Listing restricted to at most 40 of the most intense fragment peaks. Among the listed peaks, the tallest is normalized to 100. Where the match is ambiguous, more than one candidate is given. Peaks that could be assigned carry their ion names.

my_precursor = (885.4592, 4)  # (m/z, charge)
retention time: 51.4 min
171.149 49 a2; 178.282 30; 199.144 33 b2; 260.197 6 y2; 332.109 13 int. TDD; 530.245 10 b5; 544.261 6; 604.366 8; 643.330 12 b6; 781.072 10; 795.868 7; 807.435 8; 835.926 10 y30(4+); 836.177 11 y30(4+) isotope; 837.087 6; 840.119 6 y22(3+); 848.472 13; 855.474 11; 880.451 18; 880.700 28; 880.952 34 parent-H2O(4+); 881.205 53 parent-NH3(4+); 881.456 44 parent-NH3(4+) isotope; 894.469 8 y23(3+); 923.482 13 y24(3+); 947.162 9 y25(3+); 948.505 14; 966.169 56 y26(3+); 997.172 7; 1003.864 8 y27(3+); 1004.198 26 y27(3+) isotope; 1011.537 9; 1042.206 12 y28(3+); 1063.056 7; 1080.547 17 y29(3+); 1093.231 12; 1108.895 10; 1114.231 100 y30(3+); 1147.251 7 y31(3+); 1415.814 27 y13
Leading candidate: VVTDDIGASYYRPEM[Oxidation]PNAKPEFIDALATVVLK - strong, 90%
Modified residues: oxidation on M15
Calculated monoisotopic mass: 3537.8065 Da
Precursor mass error: +0.3 ppm
Explained intensity: 73%
Source protein: Coproporphyrin III ferrochelatase (cpfC, P32396)
Precursor neutral mass: 3537.808 Da
Stretches of unproven order: Y11-K19, P20-V30, L31-K32

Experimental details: This one is from Bacillus subtilis subsp. subtilis str. 168. Conditions of this sample: strain: 168; material: cells, soluble proteome; treatment: in-cell crosslinking with DSSO; extract: crosslinked peptides enriched by cation exchange and size exclusion chromatography. Peptides were generated by digestion with trypsin. Acquisition was done on Orbitrap Fusion Lumos.